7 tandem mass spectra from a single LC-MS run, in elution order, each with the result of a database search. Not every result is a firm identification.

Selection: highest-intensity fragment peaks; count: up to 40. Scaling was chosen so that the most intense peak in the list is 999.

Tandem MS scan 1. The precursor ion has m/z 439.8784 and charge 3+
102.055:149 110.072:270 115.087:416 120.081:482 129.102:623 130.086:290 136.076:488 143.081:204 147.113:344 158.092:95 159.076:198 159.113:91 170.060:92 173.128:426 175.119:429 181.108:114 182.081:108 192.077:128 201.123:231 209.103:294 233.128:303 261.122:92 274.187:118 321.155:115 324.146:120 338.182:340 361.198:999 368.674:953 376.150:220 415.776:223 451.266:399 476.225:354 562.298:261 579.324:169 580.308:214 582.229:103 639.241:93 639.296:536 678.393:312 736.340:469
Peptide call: WHE(cam)EVEIYR
Posterior probability: 35%
Other contenders: WHEE(cam)VEIYR [35%]; other [30%]
Peak assignments (best match): {"y1": 175.12, "y2": 338.18, "y3": 451.27, "y4": 580.31, "b2": 324.15, "y1-NH3": 158.09, "y2-NH3": 321.16, "y4-H2O": 562.30, "immonium E": 102.06, "immonium H": 110.07, "immonium Y": 136.08}

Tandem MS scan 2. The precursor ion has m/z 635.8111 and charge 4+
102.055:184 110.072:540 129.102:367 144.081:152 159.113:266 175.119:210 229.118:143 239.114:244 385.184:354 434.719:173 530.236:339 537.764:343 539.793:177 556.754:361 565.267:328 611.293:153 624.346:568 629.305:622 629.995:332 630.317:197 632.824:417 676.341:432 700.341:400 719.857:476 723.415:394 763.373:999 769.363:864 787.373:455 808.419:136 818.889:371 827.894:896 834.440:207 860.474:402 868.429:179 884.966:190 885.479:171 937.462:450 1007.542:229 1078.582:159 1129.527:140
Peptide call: not identified

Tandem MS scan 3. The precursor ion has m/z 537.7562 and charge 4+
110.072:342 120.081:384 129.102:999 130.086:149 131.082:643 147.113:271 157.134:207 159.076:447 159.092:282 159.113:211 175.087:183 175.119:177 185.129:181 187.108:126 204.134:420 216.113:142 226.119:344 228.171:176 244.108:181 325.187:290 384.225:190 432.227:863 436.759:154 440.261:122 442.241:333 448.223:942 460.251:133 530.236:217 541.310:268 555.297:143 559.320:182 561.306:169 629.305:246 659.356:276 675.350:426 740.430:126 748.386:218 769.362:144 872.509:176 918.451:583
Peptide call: HTFSGVASVESSS(fo)GEAFHVGK
Posterior probability: 10%
Other contenders: HTFSGVASVESS(fo)SGEAFHVGK [10%]; HTFSGVASVES(fo)SSGEAFHVGK [10%]; other [70%]
Peak assignments (best match): {"y1": 147.11, "y2": 204.13, "y4": 440.26, "b5": 530.24, "b6": 629.31, "y1-H2O": 129.10, "y1-NH3": 130.09, "y2-NH3": 187.11, "b8-H2O": 769.36, "immonium H": 110.07, "immonium F": 120.08}

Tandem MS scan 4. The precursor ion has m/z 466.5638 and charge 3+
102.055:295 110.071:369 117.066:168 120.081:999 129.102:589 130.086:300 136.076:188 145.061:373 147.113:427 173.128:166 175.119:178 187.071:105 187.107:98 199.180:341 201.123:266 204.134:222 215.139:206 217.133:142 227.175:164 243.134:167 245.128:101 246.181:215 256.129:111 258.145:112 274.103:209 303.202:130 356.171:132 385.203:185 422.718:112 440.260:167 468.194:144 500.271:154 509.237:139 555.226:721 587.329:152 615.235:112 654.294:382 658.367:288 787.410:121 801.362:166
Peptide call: ILESGPFVSC(cys)VK
Posterior probability: 90%
Mass error: -2.5 ppm; From protein: Serotransferrin (TF, Q29443); Order taken from the database: E3-G5
Peak assignments: {"y1": 147.11, "y2": 246.18, "y3": 468.19, "y4": 555.23, "y5": 654.29, "y6": 801.36, "b2": 227.18, "b5": 500.27, "y1-H2O": 129.10, "y1-NH3": 130.09, "a2": 199.18, "internal-SG-CO": 117.07, "internal-SG": 145.06, "internal-VS": 187.11, "internal-LE-CO": 215.14, "internal-PF-CO": 217.13, "internal-LE": 243.13, "internal-PF": 245.13, "internal-ESG": 274.10, "immonium E": 102.06, "immonium F": 120.08}

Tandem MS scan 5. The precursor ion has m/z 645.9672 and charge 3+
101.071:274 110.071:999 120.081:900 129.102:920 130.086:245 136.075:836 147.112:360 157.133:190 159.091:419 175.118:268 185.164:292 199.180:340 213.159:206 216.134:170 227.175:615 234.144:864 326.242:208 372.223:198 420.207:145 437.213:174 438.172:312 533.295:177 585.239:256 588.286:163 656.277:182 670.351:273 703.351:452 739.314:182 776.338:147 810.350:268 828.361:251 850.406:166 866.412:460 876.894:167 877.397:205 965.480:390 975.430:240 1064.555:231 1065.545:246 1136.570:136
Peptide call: (fo)-ANSHFATAFYQHLADSK
Posterior probability: 65%
Other contenders: ANS(fo)HFATAFYQHLADSK [20%]; other [15%]
From protein: Antithrombin-III (SERPINC1, P41361)
Peak assignments (best match): {"y1": 147.11, "y2": 234.14, "y4": 420.21, "y5": 533.30, "y6": 670.35, "b4": 438.17, "b5": 585.24, "b6": 656.28, "b8": 828.36, "b9": 975.43, "y1-H2O": 129.10, "y1-NH3": 130.09, "y2-H2O": 216.13, "b7-H2O": 739.31, "b8-H2O": 810.35, "internal-HLAD": 437.21, "immonium Q": 101.07, "immonium H": 110.07, "immonium F": 120.08, "immonium Y": 136.08}

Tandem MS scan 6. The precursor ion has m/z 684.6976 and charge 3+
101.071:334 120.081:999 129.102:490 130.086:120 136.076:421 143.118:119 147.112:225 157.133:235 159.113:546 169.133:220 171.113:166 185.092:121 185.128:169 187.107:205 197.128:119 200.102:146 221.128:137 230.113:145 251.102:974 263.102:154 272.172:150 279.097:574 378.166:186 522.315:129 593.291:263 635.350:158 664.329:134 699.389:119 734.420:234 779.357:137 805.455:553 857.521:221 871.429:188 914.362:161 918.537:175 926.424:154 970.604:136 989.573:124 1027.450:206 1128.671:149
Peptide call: DYVAQFEASALGK(cam)QLNLK
Posterior probability: 35%
Other contenders: other [65%]
Peak assignments: {"y1": 147.11, "y7": 857.52, "y8": 970.60, "y10": 1128.67, "b2": 279.10, "b3": 378.17, "y1-H2O": 129.10, "y1-NH3": 130.09, "a2": 251.10, "internal-ASA": 230.11, "immonium Q": 101.07, "immonium F": 120.08, "immonium Y": 136.08}

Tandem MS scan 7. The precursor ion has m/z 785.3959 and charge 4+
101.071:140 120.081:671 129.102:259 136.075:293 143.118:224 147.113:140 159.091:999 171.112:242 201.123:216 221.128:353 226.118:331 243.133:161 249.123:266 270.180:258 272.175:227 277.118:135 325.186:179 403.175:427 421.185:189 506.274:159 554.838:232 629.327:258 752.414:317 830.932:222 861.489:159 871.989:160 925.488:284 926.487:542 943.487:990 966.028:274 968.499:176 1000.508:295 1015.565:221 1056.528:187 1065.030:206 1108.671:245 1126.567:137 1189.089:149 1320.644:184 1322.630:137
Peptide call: FSWIEVTFENPQVQIH(cam)ASPEHVVMTR
Posterior probability: 40%
Other contenders: other [60%]
Peak assignments: {"y4": 506.27, "y8": 968.50, "y10": 1126.57, "y11": 1320.64, "y14++": 830.93, "y16++": 943.49, "y16+++": 629.33, "y17++": 1000.51, "y18++": 1065.03, "y20++": 1189.09, "b3": 421.19, "b3-H2O": 403.18, "internal-VT": 201.12, "internal-TF-CO": 221.13, "internal-PQ": 226.12, "internal-IE": 243.13, "internal-TF": 249.12, "internal-FE": 277.12, "internal-PQV": 325.19, "immonium Q": 101.07, "immonium F": 120.08, "immonium W": 159.09}

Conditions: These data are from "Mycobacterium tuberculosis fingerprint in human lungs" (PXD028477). Species in the dataset: Homo sapiens and Mycobacterium tuberculosis H37Rv. Sample conditions: material: exhaled breath condensate; extract: total protein, trypsin digest. Digestion enzyme: trypsin. MS/MS acquired on Q Exactive HF-X.